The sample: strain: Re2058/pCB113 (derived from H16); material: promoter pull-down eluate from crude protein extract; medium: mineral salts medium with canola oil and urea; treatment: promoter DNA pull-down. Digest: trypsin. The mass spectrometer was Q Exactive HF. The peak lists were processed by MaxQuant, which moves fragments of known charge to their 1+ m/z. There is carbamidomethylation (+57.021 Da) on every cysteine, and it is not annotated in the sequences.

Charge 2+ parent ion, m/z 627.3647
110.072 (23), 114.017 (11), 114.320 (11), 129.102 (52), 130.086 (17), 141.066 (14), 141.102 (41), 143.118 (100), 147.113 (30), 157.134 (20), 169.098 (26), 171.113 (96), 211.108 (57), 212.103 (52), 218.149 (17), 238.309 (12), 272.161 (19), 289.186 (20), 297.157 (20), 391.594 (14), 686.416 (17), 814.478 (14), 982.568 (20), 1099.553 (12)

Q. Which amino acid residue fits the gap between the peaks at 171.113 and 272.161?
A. Delta = 101.048; match: threonine (T) (residue mass 101.048).

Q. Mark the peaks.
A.
* 129.102 = y1-18
* 130.086 = y1-17
* 141.102 = int. PA-28
* 143.118 = a2
* 147.113 = y1
* 169.098 = int. PA
* 171.113 = b2
* 218.149 = y2
* 272.161 = b3
* 289.186 = y3
* 297.157 = int. PAQ
* 686.416 = y7
* 814.478 = y8
* 982.568 = y10

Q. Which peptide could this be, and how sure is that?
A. AVTPAQVQAVAAK 0.99

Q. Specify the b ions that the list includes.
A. b2 and b3.

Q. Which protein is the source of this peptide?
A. Insulinase family protein (H16_A0364, Q0KEQ6), residues 471 to 483.

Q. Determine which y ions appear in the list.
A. y1, y2, y3, y7, y8 and y10.